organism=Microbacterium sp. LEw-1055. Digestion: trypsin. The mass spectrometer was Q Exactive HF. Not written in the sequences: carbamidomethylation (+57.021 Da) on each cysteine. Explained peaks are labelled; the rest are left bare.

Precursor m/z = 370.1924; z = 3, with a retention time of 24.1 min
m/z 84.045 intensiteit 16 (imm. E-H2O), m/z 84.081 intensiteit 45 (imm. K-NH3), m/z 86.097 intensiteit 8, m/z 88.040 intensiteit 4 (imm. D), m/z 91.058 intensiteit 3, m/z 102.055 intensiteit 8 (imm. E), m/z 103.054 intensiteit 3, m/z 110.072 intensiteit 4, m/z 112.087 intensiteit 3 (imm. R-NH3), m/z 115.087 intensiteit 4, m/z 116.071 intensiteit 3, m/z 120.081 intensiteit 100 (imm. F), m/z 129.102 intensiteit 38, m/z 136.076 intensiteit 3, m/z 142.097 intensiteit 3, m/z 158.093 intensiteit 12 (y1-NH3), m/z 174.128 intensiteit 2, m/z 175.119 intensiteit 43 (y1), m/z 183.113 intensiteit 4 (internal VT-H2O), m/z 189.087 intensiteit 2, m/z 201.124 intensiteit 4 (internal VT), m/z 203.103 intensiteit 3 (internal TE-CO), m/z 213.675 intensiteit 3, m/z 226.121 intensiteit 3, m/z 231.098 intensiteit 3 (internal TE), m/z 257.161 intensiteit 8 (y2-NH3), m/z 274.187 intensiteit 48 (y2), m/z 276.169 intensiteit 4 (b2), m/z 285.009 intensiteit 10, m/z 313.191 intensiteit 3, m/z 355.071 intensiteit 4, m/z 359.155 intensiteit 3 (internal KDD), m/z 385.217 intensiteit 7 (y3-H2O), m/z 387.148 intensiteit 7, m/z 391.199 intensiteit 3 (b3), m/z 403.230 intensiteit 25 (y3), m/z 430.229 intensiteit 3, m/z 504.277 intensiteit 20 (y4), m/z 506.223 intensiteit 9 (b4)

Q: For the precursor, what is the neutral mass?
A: 1107.555 Da. Working: subtract the proton mass 1.00728 from the m/z, then multiply by 3.

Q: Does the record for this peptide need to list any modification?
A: None.

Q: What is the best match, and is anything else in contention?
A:
1) FKDDVTEVR 0.98

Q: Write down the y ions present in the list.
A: y1, y2, y3 and y4.

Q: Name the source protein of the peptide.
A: Translation initiation factor IF-2 (infB, A0A2T7WXP8, Microbacterium testaceum), residues 900 to 908 (not unique: other genes encoding it, 2).